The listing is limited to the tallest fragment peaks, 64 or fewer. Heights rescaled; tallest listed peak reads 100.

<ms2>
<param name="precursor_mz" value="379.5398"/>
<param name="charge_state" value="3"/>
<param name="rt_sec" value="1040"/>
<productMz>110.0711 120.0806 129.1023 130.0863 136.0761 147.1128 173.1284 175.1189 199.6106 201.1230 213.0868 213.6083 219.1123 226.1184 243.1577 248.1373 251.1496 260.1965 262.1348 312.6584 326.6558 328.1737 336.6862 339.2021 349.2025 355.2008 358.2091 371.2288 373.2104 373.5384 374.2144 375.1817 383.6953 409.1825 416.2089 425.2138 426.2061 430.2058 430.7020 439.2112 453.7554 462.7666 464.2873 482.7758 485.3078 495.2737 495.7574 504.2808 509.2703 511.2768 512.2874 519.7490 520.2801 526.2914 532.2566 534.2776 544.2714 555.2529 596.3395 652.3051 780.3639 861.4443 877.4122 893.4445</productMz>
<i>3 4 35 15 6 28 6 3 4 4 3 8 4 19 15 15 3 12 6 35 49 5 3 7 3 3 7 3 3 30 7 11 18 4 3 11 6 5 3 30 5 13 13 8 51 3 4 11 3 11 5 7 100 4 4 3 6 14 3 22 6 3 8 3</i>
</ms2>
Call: PDRGPEPQLK (near certain, 99%)
PTMs: none | Elemental formula: C49H81N15O16 | Calculated monoisotopic mass: 1135.5986 Da | Precursor error: -0.9 ppm | Bonds covered: 8 of 9 | Order taken from the database: R3-G4
Matched peaks: y9++ 520.28 | y4 485.31 | b6++ 326.66 | y1-H2O 129.10 | p-H2O+++ 373.54 | b8++ 439.21 | y1 147.11 | b6 652.31 | int(PQ) 226.12 | y1-NH3 130.09 | y4++ 243.16 | y8++ 462.77 | y2 260.20 | y9-H2O++ 511.28 | b7++ 375.18 | b4++ 213.61 | b8 877.41 | int(PQL) 339.20 | b4 426.21 | b5++ 262.13 | b8-H2O++ 430.21 | b9++ 495.76 | b4-NH3 409.18 | b8-NH3++ 430.70 | y5-H2O 596.34 | y3-NH3 371.23 | b2 213.09

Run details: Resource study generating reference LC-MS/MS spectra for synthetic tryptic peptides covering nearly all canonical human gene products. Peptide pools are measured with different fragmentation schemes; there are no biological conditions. The sample: run type: standard. The method of fragmentation was HCD. Sample: chemically synthesised peptides.